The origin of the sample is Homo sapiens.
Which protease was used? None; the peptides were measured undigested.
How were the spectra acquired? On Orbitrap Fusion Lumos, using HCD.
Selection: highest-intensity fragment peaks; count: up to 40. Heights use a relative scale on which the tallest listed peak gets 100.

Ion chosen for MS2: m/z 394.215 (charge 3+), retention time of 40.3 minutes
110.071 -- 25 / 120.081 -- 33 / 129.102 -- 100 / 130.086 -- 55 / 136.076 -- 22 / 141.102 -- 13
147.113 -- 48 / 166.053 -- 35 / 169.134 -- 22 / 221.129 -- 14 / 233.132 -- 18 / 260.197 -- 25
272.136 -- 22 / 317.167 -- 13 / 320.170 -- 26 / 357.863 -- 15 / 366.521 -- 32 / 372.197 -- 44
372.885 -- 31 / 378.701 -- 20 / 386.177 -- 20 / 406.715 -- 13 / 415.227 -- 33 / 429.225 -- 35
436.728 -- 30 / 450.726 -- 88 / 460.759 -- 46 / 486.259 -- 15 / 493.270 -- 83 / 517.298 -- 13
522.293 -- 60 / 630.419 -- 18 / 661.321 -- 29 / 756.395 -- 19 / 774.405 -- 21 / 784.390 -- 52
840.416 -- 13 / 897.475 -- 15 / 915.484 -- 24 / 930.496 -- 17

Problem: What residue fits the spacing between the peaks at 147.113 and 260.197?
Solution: That is a gap of 113.084, so it matches leucine or isoleucine (L/I) (residue mass 113.084).

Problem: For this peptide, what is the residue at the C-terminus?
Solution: Lysine, written K.

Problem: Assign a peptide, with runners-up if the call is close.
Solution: M[+15.9949]LYRFGHLK
Assignment confidence: almost certain, 99%

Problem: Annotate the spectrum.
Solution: 147.113 [y1], 260.197 [y2], 460.759 [y7 2+], 517.298 [y8 2+], 129.102 [y1-H2O], 130.086 [y1-NH3], 233.132 [a2], 110.071 [imm(H)], 120.081 [imm(F)], 136.076 [imm(Y)]

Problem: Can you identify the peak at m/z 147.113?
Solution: At m/z 147.113: y1, corresponding to the last residue (K), charge 1+.

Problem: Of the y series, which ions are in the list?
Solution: y1, y2, y7 and y8.

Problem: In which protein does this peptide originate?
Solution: Alkylglycerol monooxygenase (AGMO, Q6ZNB7), residues 402 to 410.